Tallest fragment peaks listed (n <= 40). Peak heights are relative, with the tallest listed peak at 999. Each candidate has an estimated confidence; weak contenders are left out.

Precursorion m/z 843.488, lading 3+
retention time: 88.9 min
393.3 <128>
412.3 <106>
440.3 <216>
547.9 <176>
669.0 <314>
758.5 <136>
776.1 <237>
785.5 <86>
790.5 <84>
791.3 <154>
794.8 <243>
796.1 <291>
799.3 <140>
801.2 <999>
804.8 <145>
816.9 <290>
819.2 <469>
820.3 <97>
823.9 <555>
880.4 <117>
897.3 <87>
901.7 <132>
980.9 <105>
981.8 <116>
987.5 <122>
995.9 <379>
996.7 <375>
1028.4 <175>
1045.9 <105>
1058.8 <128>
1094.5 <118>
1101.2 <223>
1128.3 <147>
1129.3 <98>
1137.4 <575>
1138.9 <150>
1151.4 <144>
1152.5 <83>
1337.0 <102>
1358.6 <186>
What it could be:
#1 [+229.1629]-PLPTLEVK[+229.1629]PPDRPSS[+79.9663]K[+229.1629] [60%]
#2 [+229.1629]-PLPTLEVK[+229.1629]PPDRPS[+79.9663]SK[+229.1629] [40%]
Source protein: Splicing factor, suppressor of white-apricot homolog (SFSWAP, Q12872)
Peak identities for the first candidate: 393.3 is y5-H3PO4²⁺; 412.3 is a2; 440.3 is b2; 547.9 is y8-H3PO4²⁺; 669.0 is b8²⁺; 785.5 is y5-H3PO4; 823.9 is b11²⁺; 880.4 is b6; 897.3 is y12-H3PO4²⁺; 901.7 is b12²⁺; 1028.4 is b15-H3PO4²⁺; 1337.0 is b8

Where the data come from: The sample was obtained from Homo sapiens. Recorded for this sample: strain: HEK293T; material: cells; extract: phosphopeptide enrichment (Fe-NTA); fraction: 1. Protease used: trypsin. Instrument used: Orbitrap Fusion Lumos. Fragmentation used: CID. Low-resolution MS/MS; allow 0.5 m/z on fragment masses.